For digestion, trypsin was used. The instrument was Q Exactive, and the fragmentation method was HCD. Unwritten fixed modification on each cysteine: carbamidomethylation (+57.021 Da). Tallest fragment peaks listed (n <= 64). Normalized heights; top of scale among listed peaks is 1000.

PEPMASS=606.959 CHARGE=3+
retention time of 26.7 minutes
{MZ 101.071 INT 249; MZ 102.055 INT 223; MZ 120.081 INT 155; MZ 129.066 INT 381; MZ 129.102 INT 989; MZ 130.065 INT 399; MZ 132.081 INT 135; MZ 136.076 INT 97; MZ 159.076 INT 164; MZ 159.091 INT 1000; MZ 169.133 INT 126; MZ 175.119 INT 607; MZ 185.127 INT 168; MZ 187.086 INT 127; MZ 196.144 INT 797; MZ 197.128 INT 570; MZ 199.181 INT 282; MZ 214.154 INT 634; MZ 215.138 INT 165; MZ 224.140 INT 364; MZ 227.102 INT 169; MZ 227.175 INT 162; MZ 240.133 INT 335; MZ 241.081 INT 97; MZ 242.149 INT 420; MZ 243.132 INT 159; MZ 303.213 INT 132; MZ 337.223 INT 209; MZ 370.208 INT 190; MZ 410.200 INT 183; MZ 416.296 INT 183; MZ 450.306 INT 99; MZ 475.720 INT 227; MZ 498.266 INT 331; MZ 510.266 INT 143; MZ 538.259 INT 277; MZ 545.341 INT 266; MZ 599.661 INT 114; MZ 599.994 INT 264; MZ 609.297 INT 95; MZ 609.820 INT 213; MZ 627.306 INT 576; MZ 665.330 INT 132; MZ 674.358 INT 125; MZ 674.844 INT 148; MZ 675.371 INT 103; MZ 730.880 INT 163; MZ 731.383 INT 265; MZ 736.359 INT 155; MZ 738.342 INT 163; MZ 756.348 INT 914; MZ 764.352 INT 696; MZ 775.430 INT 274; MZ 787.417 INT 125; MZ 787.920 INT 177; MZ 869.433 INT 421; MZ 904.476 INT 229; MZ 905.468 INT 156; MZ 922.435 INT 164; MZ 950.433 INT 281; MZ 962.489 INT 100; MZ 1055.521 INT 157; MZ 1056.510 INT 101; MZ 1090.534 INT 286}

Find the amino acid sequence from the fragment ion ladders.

The precursor at m/z 606.959 with charge 3+ has a neutral mass of 1817.855 Da.

The y ladder begins at 19.018 (water plus a proton) and is read from the C-terminus:
y1 185.127: +166.109 = R(+10.01)
y2 242.149: +57.022 = G
y3 370.208: +128.059 = Q
y4 498.266: +128.058 = Q
y5 627.306: +129.040 = E
y6 756.348: +129.042 = E
y7 869.433: +113.085 = L/I
y8 1055.521: +186.088 = W
MH+ exceeds the last y ion by 763.34, corresponding to unidentified residues

b series, read from the N-terminus, starting from a proton (1.007):
b? 129.066: +128.059 = tentatively Q, or A + G, order unknown
b? 410.200: +281.134 = unidentified residues
b? 538.259: +128.059 = Q
b? 764.352: +226.093 = tentatively E + P, order unknown
b? 950.433: +186.081 = W

Putting the steps together: [128.059][281.134]Q[226.093]WLEEQQGR(+10). This is not a full sequence. Each L may be isoleucine.

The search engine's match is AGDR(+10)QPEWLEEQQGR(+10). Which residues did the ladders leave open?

AG weighs 128.059, for the gap of 128.059.
DR(+10) weighs 281.136, for the gap of 281.134.
PE weighs 226.095, for the gap of 226.093.
Whole peptide: calculated 1817.856 Da, measured 1817.855.

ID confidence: 0.99
Peak identities: {"a2": 101.07, "E immonium": 102.06, "b2": 129.07, "W immonium": 159.09, "y1": 185.13, "y2-H2O": 224.14, "y2": 242.15, "y3": 370.21, "b4": 410.20, "b8^2+": 475.72, "y4": 498.27, "a5": 510.27, "b5": 538.26, "y5-H2O": 609.30, "y5": 627.31, "a7": 736.36, "y6-H2O": 738.34, "y6": 756.35, "b7": 764.35, "y7": 869.43, "a8": 922.44, "b8": 950.43, "y8": 1055.52}